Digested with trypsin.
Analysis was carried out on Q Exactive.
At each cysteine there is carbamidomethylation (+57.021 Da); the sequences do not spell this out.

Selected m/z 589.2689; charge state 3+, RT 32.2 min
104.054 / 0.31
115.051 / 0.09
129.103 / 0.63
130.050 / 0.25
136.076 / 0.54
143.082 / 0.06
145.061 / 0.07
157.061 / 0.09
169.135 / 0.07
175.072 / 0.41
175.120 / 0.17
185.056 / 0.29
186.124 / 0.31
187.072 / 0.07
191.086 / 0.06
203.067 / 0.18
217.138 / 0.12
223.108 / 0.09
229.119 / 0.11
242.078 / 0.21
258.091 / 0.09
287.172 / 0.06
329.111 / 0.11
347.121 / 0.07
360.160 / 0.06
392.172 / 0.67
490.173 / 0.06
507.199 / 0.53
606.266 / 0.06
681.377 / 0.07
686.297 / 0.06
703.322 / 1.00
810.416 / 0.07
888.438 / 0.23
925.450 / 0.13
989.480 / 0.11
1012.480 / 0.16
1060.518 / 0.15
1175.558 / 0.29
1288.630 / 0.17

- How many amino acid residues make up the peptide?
  The peptide is 17 residues long.

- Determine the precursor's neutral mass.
  The expression (m/z − 1.00728) × 3 evaluates to 1764.785 Da.

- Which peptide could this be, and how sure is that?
  DSGSMIDATGKPVN[Deamidated]GCR, confident

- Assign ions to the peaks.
  703.32  y6
392.17  y3
507.20  y4
175.07  a2
104.05  Imm-M
186.12  GK internal
1175.56  y11
185.06  b2-H2O
888.44  y8
242.08  b3-H2O
203.07  b2
1288.63  y12
175.12  y1
1060.52  y10
229.12  ID internal
329.11  b4-H2O
989.48  y9
145.06  SG internal
347.12  b4
187.07  DA internal
287.17  TGK internal
606.27  y5
490.17  y4-NH3
360.16  MID internal
686.30  y6-NH3

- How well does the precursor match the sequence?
  The m/z calculates to 589.2663, so the error is +4.4 ppm.

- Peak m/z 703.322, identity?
  It is y6 at m/z 703.322: the last 6 residues (PVNGCR), charge 1+.

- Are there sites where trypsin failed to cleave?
  Missed sites: 0.

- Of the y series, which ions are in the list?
  y1, y3, y4, y5, y6, y8, y9, y10, y11 and y12.